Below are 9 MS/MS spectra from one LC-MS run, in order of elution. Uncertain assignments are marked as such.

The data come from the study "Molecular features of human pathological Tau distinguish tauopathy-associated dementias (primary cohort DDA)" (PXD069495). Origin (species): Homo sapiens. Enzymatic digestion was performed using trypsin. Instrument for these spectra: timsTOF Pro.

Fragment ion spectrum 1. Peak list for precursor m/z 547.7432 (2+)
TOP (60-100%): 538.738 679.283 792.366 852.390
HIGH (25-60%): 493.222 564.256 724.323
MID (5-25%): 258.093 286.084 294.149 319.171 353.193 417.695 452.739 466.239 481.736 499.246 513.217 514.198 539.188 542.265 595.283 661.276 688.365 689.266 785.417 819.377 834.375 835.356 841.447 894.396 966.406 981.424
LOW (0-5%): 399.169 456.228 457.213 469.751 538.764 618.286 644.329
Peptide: QC(pam)LN(deam)AC(pam)SGR
Confidence: near certain
Formula: C41H71N15O16S2
Monoisotopic mass: 1093.4645 Da
Precursor error: +6.7 ppm
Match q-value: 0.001
Precursor neutral mass: 1093.472 Da
Peak assignments:
- 286.084: b2-17
- 319.171: y3
- 399.169: b3-17
- 493.222: y4
- 513.217: b4-18
- 514.198: b4-17
- 538.738: p-18^2+
- 564.256: y5
- 661.276: y6-18
- 679.283: y6
- 792.366: y7
- 966.406: y8

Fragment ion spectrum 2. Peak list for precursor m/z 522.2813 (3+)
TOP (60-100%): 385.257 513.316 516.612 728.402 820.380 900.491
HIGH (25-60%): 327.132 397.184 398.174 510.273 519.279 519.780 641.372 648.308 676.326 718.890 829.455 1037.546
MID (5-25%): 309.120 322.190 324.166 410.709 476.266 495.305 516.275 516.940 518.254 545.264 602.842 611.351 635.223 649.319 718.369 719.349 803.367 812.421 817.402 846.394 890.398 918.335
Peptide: QSQALHATSQQPLR
Confidence: near certain
Formula: C65H109N23O22
Monoisotopic mass: 1563.8118 Da
Precursor error: +6.6 ppm
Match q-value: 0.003
Precursor neutral mass: 1563.822 Da
Termini: one end was not made by the enzyme
Peak assignments:
- 322.190: int(ALH)
- 324.166: b6-18^2+
- 327.132: b3-17
- 385.257: y3
- 397.184: b4-18
- 398.174: b4-17
- 495.305: y4-18
- 510.273: b5-18
- 513.316: y4
- 516.275: p-18^3+
- 516.612: p-17^3+
- 518.254: b10-17^2+
- 519.279: y9^2+
- 519.780: y9^2+ isotope
- 641.372: y5
- 648.308: b6-17
- 718.369: b7-18
- 718.890: y13^2+
- 719.349: b7-17
- 728.402: y6
- 812.421: y7-17
- 829.455: y7
- 900.491: y8
- 1037.546: y9

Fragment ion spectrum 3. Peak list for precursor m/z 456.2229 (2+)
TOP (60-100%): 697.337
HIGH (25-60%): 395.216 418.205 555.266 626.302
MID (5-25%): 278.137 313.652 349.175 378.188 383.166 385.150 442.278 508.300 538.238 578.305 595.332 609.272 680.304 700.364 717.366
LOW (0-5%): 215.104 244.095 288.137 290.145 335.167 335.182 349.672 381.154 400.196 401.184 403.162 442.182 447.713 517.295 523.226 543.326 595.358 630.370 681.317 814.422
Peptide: DVAAHQDR
Confidence: near certain
Formula: C36H58N14O14
Monoisotopic mass: 910.4257 Da
Precursor error: +6.1 ppm
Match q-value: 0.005
Precursor neutral mass: 910.431 Da
Termini: one end was not made by the enzyme
Peak assignments:
- 215.104: b2
- 244.095: int(QD)
- 278.137: y4^2+
- 290.145: y2
- 313.652: y5^2+
- 349.175: y6^2+
- 381.154: int(HQD)
- 400.196: y3-18
- 401.184: y3-17
- 418.205: y3
- 447.713: p-17^2+
- 538.238: y4-17
- 555.266: y4
- 609.272: y5-17
- 626.302: y5
- 680.304: y6-17
- 697.337: y6

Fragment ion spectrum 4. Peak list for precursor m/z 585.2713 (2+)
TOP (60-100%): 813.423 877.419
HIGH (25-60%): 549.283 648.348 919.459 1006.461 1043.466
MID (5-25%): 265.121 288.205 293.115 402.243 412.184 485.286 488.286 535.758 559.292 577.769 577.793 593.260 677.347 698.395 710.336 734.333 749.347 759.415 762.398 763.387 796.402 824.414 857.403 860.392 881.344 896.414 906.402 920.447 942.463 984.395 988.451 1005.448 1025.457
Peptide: YEN(deam)NVM(ox)NIR
Confidence: likely
Also possible: YENN(deam)VM(ox)NIR, long shot
Precursor neutral mass: 1168.528 Da
Peak assignments, assuming the first:
- 265.121: a2
- 288.205: y2
- 293.115: b2
- 402.243: y3
- 485.286: y4-64
- 549.283: y4
- 648.348: y5
- 698.395: y6-64
- 762.398: y6
- 813.423: y7-64
- 860.392: y7-17
- 877.419: y7
- 942.463: y8-64
- 988.451: y8-18
- 1006.461: y8

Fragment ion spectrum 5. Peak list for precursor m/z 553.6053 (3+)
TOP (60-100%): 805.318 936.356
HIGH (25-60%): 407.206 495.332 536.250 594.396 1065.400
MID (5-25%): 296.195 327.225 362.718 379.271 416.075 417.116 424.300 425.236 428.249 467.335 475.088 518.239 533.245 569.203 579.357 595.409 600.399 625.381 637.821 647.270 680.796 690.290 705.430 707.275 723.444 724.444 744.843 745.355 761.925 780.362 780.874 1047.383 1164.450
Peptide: VAKPVVEMDGD(-h2o)EMTR
Confidence: likely
Precursor neutral mass: 1657.794 Da
Peak assignments:
- 296.195: int(PVV)
- 407.206: y3
- 467.335: a5
- 495.332: b5
- 518.239: y4-18
- 536.250: y4
- 594.396: b6
- 680.796: y12^2+
- 690.290: y6
- 705.430: b7-18
- 723.444: b7
- 744.843: y13^2+
- 780.362: y14^2+
- 805.318: y7
- 936.356: y8
- 1047.383: y9-18
- 1065.400: y9
- 1164.450: y10

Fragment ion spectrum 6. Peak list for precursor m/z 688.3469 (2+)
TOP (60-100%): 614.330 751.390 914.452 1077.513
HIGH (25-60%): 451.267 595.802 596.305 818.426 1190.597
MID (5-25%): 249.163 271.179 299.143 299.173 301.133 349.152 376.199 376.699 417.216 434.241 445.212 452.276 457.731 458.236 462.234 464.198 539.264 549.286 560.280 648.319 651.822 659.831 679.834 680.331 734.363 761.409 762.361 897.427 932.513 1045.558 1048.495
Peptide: GQLYYHYYLR
Confidence: near certain
Formula: C67H90N16O16
Monoisotopic mass: 1374.6721 Da
Precursor error: +5.2 ppm
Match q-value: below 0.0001
Precursor neutral mass: 1374.679 Da
Termini: one end was not made by the enzyme
Peak assignments:
- 271.179: a3
- 299.173: b3
- 376.199: y5^2+
- 434.241: y3-17
- 445.212: b4-17
- 451.267: y3
- 457.731: y6^2+
- 458.236: y6^2+ isotope
- 462.234: b4
- 539.264: y7^2+
- 595.802: y8^2+
- 596.305: y8^2+ isotope
- 614.330: y4
- 659.831: y9^2+
- 679.834: p-17^2+
- 680.331: p-17^2+ isotope
- 734.363: y5-17
- 751.390: y5
- 762.361: b6
- 897.427: y6-17
- 914.452: y6
- 1077.513: y7
- 1190.597: y8

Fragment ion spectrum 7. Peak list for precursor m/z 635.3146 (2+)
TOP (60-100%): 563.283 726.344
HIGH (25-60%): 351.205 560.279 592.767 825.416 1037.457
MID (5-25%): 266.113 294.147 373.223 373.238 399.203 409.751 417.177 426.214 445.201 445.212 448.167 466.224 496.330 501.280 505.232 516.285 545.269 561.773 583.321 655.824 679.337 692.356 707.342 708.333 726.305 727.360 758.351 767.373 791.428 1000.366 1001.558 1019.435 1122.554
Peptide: FLS(-h2o)DVYPDGFK
Confidence: toss-up
Also possible: FLSD(-h2o)VYPDGFK, toss-up
Precursor neutral mass: 1268.615 Da
Peak assignments, assuming the first:
- 351.205: y3
- 417.177: int(PDGF)
- 445.212: b4
- 466.224: y4
- 505.232: y9^2+
- 545.269: y5-18
- 561.773: y10^2+
- 563.283: y5
- 707.342: b6
- 708.333: y6-18
- 726.344: y6
- 825.416: y7
- 1122.554: y10

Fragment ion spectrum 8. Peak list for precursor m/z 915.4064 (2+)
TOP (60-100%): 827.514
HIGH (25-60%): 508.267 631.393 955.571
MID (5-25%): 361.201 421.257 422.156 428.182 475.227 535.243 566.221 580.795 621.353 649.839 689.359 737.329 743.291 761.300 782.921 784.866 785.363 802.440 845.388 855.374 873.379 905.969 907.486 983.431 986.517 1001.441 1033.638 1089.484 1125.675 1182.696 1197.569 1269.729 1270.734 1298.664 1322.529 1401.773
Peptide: SC(triox)SSSC(pam)AVHDLIFWR
Confidence: long shot
Precursor neutral mass: 1828.798 Da
Peak assignments:
- 361.201: y2
- 508.267: y3
- 621.353: y4
- 986.517: y7
- 1322.529: b12

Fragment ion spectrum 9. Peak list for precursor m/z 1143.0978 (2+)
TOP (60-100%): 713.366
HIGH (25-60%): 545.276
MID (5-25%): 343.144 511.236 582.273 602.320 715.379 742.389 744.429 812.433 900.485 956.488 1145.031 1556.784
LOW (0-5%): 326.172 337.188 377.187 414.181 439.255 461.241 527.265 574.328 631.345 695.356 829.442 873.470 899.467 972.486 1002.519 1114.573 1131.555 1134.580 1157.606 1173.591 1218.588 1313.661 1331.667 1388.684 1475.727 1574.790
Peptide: IPDLYLNAGGVTVSYFEWLK
Confidence: very likely
Formula: C110H161N23O30
Monoisotopic mass: 2284.1780 Da
Precursor error: +1.3 ppm
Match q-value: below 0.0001
Precursor neutral mass: 2284.181 Da
Termini: one end was not made by the enzyme
Peak assignments:
- 326.172: b3
- 439.255: b4
- 574.328: a5
- 602.320: b5
- 829.442: b7
- 900.485: b8
- 972.486: y7
- 1134.580: p-17^2+